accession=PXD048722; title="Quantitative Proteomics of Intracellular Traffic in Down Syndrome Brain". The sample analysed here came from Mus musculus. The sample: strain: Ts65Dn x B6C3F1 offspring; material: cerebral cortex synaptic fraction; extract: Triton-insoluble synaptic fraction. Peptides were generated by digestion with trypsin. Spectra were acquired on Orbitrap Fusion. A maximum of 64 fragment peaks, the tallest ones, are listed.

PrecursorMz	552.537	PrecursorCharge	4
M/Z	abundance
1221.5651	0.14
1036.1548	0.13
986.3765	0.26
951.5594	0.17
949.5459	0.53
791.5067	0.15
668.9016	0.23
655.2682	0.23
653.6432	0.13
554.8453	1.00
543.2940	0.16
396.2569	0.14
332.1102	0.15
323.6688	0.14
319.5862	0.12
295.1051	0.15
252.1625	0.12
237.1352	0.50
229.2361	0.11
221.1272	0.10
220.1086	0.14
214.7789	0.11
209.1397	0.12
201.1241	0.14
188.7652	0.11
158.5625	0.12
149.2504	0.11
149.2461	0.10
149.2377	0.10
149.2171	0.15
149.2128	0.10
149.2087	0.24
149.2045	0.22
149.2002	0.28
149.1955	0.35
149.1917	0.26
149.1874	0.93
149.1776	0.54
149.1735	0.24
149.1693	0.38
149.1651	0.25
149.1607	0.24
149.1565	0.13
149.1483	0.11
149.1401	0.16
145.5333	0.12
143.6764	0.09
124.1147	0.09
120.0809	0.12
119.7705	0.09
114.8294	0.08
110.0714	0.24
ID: VHSDSETDDIGFIPSK(+304.21)R
Probability correct: 0.90
Runners-up: none
Share of listed intensity explained: 28%; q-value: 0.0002; Organism: Mus musculus; Precursor neutral mass: 2206.119 Da; Residues whose order the peaks leave open: V1-H2, S3-E6, T7-D8, G11-I13, P14-R17
Labelled peaks:
110.0714 → immonium H
120.0809 → immonium F
209.1397 → a2
237.1352 → b2
332.1102 → internal DSE
396.2569 → y4++
554.8453 → y7++
655.2682 → b6
668.9016 → y9++
791.5067 → y4
986.3765 → b9